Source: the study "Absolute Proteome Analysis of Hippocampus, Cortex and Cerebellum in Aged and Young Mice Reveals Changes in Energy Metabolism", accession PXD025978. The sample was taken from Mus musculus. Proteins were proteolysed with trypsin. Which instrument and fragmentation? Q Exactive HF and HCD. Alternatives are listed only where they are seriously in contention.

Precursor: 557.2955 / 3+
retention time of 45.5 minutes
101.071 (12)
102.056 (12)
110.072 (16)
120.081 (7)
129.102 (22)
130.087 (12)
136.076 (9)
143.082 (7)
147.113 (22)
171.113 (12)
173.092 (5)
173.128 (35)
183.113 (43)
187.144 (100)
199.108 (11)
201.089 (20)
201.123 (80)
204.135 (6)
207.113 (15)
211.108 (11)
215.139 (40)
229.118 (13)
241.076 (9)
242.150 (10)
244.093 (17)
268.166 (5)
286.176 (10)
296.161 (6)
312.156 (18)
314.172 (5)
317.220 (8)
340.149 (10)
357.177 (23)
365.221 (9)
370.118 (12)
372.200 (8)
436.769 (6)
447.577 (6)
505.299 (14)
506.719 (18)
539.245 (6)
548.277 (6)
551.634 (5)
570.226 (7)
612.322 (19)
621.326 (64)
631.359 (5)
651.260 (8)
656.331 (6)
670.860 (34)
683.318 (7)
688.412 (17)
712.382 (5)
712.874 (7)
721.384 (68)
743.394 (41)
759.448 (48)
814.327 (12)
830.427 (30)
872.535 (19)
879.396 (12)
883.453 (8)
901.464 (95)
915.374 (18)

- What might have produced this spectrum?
    EVTVECHIAGTRNLK [0.99]

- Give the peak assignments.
  102.06 a1; 110.07 H immonium; 129.10 y1-H2O; 130.09 y1-NH3; 147.11 y1; 201.12 a2; 211.11 b2-H2O; 229.12 b2; 242.15 int(IAG); 312.16 b3-H2O; 370.12 int(ECH); 372.20 int(TRN); 436.77 y8²⁺; 447.58 y12³⁺; 505.30 y9²⁺; 612.32 y11-H2O²⁺; 621.33 y11²⁺; 670.86 y12²⁺; 688.41 y6; 712.38 y13-H2O²⁺; 712.87 y13-NH3²⁺; 721.38 y13²⁺; 759.45 y7; 872.54 y8